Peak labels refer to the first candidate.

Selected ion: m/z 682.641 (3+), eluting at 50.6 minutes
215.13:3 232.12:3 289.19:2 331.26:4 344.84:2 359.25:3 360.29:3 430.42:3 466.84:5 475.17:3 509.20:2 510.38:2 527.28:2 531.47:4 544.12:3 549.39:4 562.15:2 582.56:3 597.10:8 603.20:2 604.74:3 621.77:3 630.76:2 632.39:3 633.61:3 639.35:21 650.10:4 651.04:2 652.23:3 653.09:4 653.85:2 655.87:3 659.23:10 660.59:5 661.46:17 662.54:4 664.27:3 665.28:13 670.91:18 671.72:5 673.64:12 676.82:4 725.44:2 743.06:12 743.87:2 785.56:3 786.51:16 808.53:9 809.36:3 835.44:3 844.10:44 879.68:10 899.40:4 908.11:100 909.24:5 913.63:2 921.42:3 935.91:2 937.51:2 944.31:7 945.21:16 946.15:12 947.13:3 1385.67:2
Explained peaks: y4++ (344.84) | y8++ (597.10) | y9++ (661.46) | y10++ (743.06) | y12++ (844.10) | y13++ (879.68) | y14++ (908.11) | y15+++ (659.23) | b2 (232.12) | b3 (289.19) | b5 (475.17) | b6 (562.15) | b7 (725.44) | y1-NH3 (359.25) | y5-H2O (785.56) | b6-H2O (544.12) | b12-H2O++ (670.91) | y11++ or y5-NH3 (786.51)
Peptide: AC[Carbamidomethyl]GADSYEMEEDGVRK[TMT6plex], near certain
Monoisotopic mass: 2044.9033 Da
Explained intensity: 55%
Protein: Epidermal growth factor receptor (EGFR, P00533)
Observed mass: 2044.901 Da

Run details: Biological source: Homo sapiens. Proteolysis was carried out with trypsin. Which instrument and fragmentation? Orbitrap Fusion Lumos and CID. Fragments were measured at unit resolution, so match them within 0.5 m/z.